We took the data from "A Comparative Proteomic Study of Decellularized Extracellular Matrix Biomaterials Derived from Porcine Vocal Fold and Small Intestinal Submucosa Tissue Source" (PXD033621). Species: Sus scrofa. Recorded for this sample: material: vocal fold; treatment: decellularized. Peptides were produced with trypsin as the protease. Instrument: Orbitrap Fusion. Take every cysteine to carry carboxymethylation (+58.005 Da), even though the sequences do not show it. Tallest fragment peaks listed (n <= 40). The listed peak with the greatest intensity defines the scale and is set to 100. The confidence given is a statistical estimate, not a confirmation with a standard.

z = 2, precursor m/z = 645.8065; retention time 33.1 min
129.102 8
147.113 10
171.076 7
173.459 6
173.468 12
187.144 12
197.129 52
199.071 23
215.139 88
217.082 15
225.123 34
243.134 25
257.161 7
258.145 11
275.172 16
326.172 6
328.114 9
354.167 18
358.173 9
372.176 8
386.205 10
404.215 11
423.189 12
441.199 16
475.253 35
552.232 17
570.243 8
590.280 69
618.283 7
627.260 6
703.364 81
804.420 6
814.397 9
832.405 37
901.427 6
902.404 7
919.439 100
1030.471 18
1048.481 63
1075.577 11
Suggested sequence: ELESELDAEQK 99%
Modifications: none | Precursor mass error: -0.2 ppm | Backbone bonds with an ion: 9 of 10 | Order not shown by the fragments: E1-L2
Peak identities: 147.11 y1, 275.17 y2, 404.22 y3, 475.25 y4, 590.28 y5, 703.36 y6, 832.41 y7, 919.44 y8, 1048.48 y9, 243.13 b2, 372.18 b3, 129.10 y1-18, 257.16 y2-18, 258.15 y2-17, 386.21 y3-18, 814.40 y7-18, 901.43 y8-18, 902.40 y8-17, 1030.47 y9-18, 225.12 b2-18, 354.17 b3-18, 441.20 b4-18, 570.24 b5-18, 215.14 a2, 199.07 internal ES-18, 217.08 internal ES